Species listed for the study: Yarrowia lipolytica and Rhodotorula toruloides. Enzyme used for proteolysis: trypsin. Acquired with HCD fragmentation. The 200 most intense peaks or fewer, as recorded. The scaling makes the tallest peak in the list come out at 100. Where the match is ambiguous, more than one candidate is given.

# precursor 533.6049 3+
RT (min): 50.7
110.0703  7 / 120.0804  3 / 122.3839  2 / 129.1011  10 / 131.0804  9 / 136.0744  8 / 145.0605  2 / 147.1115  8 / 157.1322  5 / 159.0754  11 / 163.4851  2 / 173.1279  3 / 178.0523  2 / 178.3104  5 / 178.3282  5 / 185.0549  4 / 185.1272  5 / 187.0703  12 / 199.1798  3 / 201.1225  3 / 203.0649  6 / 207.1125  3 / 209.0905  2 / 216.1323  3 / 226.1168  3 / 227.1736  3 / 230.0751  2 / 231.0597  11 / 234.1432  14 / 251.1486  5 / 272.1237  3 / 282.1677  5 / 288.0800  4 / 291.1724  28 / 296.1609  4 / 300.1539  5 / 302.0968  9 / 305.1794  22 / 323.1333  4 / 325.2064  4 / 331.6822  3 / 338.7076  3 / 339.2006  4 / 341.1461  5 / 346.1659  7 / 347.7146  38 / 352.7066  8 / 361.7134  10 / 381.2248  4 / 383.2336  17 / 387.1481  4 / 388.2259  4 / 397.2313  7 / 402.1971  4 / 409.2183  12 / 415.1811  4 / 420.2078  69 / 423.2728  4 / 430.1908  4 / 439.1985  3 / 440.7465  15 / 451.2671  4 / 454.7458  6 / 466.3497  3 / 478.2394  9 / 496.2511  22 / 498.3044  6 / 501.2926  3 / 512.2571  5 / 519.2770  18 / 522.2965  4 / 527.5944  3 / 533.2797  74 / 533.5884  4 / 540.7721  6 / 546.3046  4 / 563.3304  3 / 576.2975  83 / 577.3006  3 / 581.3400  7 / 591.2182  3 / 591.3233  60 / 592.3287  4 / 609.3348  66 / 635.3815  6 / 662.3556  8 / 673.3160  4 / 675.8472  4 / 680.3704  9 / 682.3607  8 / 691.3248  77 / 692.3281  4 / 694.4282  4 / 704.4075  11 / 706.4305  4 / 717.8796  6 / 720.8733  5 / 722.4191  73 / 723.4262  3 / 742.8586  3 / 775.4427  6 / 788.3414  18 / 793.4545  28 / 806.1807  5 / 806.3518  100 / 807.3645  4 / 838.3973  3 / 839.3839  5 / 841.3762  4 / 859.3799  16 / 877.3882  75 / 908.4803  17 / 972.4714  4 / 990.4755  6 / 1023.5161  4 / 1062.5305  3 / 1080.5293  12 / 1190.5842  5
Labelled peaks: 147.1115 -> y1, 234.1432 -> y2, 305.1794 -> y3, 420.2078 -> y4, 519.2770 -> y5, 576.2975 -> y6, 691.3248 -> y7, 346.1659 -> y7^2, 806.3518 -> y8, 877.3882 -> y9, 439.1985 -> y9^2, 990.4755 -> y10, 1190.5842 -> y12, 720.8733 -> y14^2, 159.0754 -> b2, 409.2183 -> b4, 496.2511 -> b5, 609.3348 -> b6, 722.4191 -> b7, 361.7134 -> b7^2, 793.4545 -> b8, 397.2313 -> b8^2, 908.4803 -> b9, 454.7458 -> b9^2, 1023.5161 -> b10, 512.2571 -> b10^2, 1080.5293 -> b11, 540.7721 -> b11^2, 129.1011 -> y1-H2O, 216.1323 -> y2-H2O, 402.1971 -> y4-H2O, 673.3160 -> y7-H2O, 788.3414 -> y8-H2O, 859.3799 -> y9-H2O, 430.1908 -> y9-H2O^2, 478.2394 -> b5-H2O, 591.3233 -> b6-H2O, 704.4075 -> b7-H2O, 352.7066 -> b7-H2O^2, 775.4427 -> b8-H2O, 388.2259 -> b8-H2O^2, 131.0804 -> a2, 381.2248 -> a4, 581.3400 -> a6, 694.4282 -> a7, 157.1322 -> internal AL-CO, 173.1279 -> internal SI-CO, 185.1272 -> internal AL, 187.0703 -> internal AD, 199.1798 -> internal IL-CO, 201.1225 -> internal SI, 203.0649 -> internal DD-CO, 227.1736 -> internal IL, 231.0597 -> internal DD, 251.1486 -> internal LH, 272.1237 -> internal DGV, 288.0800 -> internal DDG, 300.1539 -> internal LAD, 302.0968 -> internal ADD, 387.1481 -> internal DDGV, 415.1811 -> internal LADD, 451.2671 -> internal LHSI, 110.0703 -> imm(H), 577.3006 -> y6 13C, 592.3287 -> b6-H2O 13C, 692.3281 -> y7 13C, 723.4262 -> b7 13C
Suggested sequence: SALHSILADDGVDASK, probability 0.99
Molecular formula: C67H111N19O26
Theoretical neutral mass: 1597.7948 Da
Precursor error: -1.2 ppm
Intensity explained: 75%
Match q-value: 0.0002
Protein match: Cyclopropane-fatty-acyl-phospholipid synthase (FGENESH: predicted gene_4.199, A0A0K3CDA0)
Location: 167-182
Organism: Rhodotorula toruloides
Neutral mass: 1597.793 Da